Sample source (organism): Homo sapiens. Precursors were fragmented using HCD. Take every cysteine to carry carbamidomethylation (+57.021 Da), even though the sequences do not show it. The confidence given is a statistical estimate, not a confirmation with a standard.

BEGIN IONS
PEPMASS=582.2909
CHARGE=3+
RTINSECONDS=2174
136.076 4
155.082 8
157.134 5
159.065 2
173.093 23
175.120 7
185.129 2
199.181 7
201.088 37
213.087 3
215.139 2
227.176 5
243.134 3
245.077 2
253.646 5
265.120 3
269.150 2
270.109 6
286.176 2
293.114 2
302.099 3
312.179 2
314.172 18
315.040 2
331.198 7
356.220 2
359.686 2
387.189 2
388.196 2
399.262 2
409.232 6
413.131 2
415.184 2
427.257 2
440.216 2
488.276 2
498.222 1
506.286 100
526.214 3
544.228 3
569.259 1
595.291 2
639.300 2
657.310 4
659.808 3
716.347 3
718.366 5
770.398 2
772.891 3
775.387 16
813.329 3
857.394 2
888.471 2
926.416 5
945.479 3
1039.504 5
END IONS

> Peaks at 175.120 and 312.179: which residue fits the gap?
Gap of 137.059 observed, consistent with residue mass 137.059 for histidine (H).

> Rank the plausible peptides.
AQ(+0.98)LLEDEGLGPDPPHR - 0.99

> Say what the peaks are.
175.12: y1, 312.18: y2, 409.23: y3, 506.29: y4, 253.65: y4 2+, 718.37: y6, 359.69: y6 2+, 775.39: y7, 388.20: y7 2+, 888.47: y8, 595.29: y11 2+, 659.81: y12 2+, 716.35: y13 2+, 772.89: y14 2+, 201.09: b2, 314.17: b3, 427.26: b4, 857.39: b8, 488.28: y4-H2O, 173.09: a2, 286.18: a3, 399.26: a4, 155.08: internal-GP, 199.18: internal-LL-CO, 213.09: internal-PD, 215.14: internal-Q(+0.98)L-CO, 227.18: internal-LL, 243.13: internal-Q(+0.98)L, 245.08: internal-ED, 270.11: internal-GPD, 302.10: internal-DEG, 356.22: internal-Q(+0.98)LL, 415.18: internal-DEGL

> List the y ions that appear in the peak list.
y1, y2, y3, y4, y6, y7, y8, y11, y12, y13 and y14.

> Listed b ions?
b2, b3, b4 and b8.

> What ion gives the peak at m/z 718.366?
Ion y6 is the peak at m/z 718.366: the last 6 residues (PDPPHR), charge 1+.